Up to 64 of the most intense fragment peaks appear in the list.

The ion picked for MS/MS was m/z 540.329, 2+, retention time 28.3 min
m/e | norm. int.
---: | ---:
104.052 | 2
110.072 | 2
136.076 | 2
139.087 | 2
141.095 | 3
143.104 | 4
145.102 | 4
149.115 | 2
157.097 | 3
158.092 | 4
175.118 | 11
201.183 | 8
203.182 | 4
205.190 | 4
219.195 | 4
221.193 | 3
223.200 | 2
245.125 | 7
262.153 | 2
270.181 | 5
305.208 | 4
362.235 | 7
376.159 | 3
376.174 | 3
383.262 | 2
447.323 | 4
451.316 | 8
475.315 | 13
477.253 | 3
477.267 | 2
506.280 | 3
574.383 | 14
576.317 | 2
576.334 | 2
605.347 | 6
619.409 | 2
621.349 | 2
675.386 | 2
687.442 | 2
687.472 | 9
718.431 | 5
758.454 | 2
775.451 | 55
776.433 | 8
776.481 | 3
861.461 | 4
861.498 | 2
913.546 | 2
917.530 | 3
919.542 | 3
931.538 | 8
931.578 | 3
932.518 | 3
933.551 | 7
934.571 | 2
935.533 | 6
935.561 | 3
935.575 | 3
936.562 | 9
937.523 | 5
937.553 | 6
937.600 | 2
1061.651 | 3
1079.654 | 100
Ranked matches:
* (itraq8)-GLVLMSR (confident, 99%)
Modifications: an iTRAQ 8-plex tag on the N-terminus
Molecular formula: C40[13C]7H86N13[15N]O12S
Calculated monoisotopic mass: 1078.6476 Da
Share of listed intensity explained: 45%
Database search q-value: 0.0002
From protein: Calnexin (CANX, A0ABI7ZKC6)
Species: Felis catus
Measured neutral mass: 1078.643 Da
Identified fragments: {"y1": 175.118, "y2": 262.153, "y4": 506.280, "y5": 605.347, "y6": 718.431, "b1": 362.235, "b2": 475.315, "b3": 574.383, "b4": 687.472, "y1-NH3": 158.092, "y2-NH3": 245.125, "y3-NH3": 376.159, "a2": 447.323, "p": 1079.654, "imm. M": 104.052}

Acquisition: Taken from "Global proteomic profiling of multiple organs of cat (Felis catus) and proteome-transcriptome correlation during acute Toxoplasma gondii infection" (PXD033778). Species: Felis catus. Sample conditions: time: 7 days post-infection. Enzyme used for proteolysis: trypsin. Data acquired on TripleTOF 5600.